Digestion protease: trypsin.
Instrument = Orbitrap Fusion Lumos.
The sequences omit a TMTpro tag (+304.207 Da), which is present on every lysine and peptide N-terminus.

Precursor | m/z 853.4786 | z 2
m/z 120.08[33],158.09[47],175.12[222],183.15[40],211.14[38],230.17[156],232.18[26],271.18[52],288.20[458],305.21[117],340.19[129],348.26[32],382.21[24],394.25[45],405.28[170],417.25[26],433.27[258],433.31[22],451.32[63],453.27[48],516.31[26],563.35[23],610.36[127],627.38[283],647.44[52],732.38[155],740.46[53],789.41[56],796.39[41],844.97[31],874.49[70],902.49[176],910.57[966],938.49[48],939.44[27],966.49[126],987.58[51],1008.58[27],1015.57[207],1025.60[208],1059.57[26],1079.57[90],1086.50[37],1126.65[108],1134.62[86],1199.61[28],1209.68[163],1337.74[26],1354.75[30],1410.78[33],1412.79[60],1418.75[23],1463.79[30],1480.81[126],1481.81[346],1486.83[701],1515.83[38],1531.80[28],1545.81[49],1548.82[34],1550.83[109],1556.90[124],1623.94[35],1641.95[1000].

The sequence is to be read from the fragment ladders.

The precursor sits at m/z 853.4786 with charge 2+, so the neutral mass is 1704.943 Da.

The y ladder begins at 19.018 (water plus a proton) and is read from the C-terminus:
y1 175.12: +156.10 = R
y2 288.20: +113.08 = L/I
y3 417.25: +129.05 = E
y5 627.38: +210.13 = possibly L/I + P (order not shown)
y6 740.46: +113.08 = L/I
y8 910.57: +170.11 = possibly A + V, or G + L/I (order not shown)
y9 1025.60: +115.03 = D
y10 1126.65: +101.05 = T
What remains between the final y ion and the whole peptide (MH+)? 579.30 = possibly M(+15.99) + Q, after taking off the terminal +304.21 (order not shown)

Start at 1.007 (a proton) and follow the b series from the N-terminus:
b1 433.27: +432.26 = Q with the terminal +304.21
b ion 796.39: +363.12 = a gap (residues unknown)
b ion 966.49: +170.10 = possibly A + V, or G + L/I (order not shown)
b ion 1079.57: +113.08 = L/I
b ion 1418.75: +339.18 = a gap (residues unknown)
Gap between the last b ion and the whole peptide (MH+, less water): 269.19 = possibly L/I + R (order not shown)

b 433.27 plus y 1126.65 differs from the neutral mass plus two protons by 147.04 = M(+15.99)

Combined: QM(+15.99)TD[170.10]L[210.13]ELR. These steps give only the mass of each gap. Each L may be isoleucine.

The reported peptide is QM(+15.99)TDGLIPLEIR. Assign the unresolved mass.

Gap 170.10 -> GL (170.106)
Gap 210.13 -> PL (210.137)
Its calculated mass is 1704.940 Da, and the precursor gives 1704.943.

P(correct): 0.99
Labelled peaks: y_1 (175.12), y_2 (288.20), y_3 (417.25), y_5 (627.38), y_6 (740.46), y_8 (910.57), y_9 (1025.60), y_10 (1126.65), b_1 (433.27), b_4 (796.39), b_6 (966.49), b_7 (1079.57), b_10 (1418.75), y_1-17 (158.09), y_2-17 (271.18), y_5-17 (610.36), y_9-17 (1008.58), y_11-64 (1209.68), b_2-64 (516.31), b_4-64 (732.38), b_5-64 (789.41), b_6-64 (902.49), b_7-64 (1015.57), b_10-64 (1354.75), a_1 (405.28), a_6 (938.49), precursor-17(2+) (844.97), int. IP-28 (183.15), int. IP (211.14), int. PLE (340.19), int. IPLE (453.27), intact tag (305.21)